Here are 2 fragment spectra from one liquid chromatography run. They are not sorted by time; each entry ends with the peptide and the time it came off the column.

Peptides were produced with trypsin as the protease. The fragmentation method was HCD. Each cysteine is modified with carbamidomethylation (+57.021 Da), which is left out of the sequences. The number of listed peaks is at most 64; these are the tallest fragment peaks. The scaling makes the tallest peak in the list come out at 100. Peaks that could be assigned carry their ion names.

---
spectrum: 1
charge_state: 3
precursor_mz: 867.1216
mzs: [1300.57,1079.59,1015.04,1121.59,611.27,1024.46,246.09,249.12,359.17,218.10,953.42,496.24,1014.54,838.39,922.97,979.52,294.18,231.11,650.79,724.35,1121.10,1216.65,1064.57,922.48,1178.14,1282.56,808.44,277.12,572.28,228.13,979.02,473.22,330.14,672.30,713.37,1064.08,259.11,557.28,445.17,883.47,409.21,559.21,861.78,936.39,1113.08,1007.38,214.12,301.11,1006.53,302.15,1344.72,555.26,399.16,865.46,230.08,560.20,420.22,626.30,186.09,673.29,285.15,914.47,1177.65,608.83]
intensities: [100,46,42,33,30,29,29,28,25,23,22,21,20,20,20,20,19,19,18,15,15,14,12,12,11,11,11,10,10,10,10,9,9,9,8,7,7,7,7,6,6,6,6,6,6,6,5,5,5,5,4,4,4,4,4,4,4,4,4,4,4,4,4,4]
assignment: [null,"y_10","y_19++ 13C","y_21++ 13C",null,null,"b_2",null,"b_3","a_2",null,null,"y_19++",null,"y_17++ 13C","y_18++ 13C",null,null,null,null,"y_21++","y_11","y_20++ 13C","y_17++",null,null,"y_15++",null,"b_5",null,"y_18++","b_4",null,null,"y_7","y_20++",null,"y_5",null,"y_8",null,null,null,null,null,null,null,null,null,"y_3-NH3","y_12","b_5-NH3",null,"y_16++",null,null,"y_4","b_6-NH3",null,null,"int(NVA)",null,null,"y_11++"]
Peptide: NMINVALNNGTLQHPVK[+42.0106]GVHTGSR (high, 90%)
RT (min): 33.9

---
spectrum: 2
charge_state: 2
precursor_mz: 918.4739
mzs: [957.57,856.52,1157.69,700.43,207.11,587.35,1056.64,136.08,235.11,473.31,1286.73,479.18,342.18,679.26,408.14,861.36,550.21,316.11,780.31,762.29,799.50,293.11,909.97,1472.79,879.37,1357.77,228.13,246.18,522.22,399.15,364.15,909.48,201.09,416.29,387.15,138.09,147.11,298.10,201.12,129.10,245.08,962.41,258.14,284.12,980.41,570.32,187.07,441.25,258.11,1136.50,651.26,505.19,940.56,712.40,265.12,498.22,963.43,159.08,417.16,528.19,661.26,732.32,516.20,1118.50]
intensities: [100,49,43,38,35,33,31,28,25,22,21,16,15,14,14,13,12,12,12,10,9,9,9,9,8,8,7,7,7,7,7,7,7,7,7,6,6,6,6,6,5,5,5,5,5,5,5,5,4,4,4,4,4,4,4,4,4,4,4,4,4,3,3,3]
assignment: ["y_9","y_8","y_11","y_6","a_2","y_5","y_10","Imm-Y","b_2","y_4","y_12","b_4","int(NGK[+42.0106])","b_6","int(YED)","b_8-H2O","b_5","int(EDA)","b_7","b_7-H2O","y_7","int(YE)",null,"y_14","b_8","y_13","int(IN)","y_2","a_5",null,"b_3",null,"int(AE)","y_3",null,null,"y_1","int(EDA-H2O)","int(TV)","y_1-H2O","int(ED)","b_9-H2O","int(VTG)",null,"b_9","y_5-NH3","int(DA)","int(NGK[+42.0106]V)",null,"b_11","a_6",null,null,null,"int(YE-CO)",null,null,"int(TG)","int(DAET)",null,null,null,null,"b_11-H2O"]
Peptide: AYEDAETVTGVINGK[+42.0106]VK (high, 90%)
RT (min): 38.4